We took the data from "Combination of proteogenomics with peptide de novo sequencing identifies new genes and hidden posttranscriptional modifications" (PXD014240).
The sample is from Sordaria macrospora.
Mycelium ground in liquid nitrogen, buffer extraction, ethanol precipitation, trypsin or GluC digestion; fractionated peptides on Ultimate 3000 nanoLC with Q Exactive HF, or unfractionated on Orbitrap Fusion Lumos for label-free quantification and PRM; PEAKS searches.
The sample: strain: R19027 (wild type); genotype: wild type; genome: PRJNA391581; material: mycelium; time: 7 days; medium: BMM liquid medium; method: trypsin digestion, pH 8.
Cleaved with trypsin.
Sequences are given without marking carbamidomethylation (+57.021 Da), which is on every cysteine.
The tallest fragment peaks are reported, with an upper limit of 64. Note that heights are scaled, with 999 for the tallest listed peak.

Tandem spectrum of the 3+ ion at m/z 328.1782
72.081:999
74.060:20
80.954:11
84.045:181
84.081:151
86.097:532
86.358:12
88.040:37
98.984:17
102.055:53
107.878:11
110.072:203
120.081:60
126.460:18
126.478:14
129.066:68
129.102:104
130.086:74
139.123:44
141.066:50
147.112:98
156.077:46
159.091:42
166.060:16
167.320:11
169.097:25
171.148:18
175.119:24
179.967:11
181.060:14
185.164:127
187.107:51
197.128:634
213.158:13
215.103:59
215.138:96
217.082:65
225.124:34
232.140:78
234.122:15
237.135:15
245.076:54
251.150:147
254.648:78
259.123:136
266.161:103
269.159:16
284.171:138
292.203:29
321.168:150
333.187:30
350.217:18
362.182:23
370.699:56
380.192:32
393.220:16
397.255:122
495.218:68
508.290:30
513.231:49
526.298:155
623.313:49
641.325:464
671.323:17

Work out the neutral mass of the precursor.
981.513 Da, i.e. (m/z − 1.00728) × 3.

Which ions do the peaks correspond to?
72.081 -> imm(V), 86.097 -> imm(L/I), 641.325 -> y_5, 110.072 -> imm(H), 84.045 -> imm(E-H2O), 526.298 -> y_4, 84.081 -> imm(K-NH3), 321.168 -> y_5²⁺, 251.150 -> int LH, 284.171 -> y_2, 185.164 -> int LV-CO, 397.255 -> y_3, 129.102 -> y_1-H2O, 266.161 -> y_2-H2O, 147.112 -> y_1, 215.138 -> a_2, 254.648 -> y_4-H2O²⁺, 130.086 -> y_1-NH3, 495.218 -> int DELH, 217.082 -> int DE-CO, 215.103 -> int VD, 370.699 -> y_6²⁺, 245.076 -> int DE, 102.055 -> a_1, 187.107 -> int VD-CO, 623.313 -> y_5-H2O, 88.040 -> imm(D), 225.124 -> b_2-H2O, 380.192 -> int ELH, 508.290 -> y_4-H2O, 362.182 -> y_6-NH3²⁺, 74.060 -> y_1²⁺, 213.158 -> int LV

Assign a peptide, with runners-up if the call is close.
ELVDELHK, near certain

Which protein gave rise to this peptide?
alpha-amylase (SMACR_03618, A0A8S9A1M9), residues 121 to 128.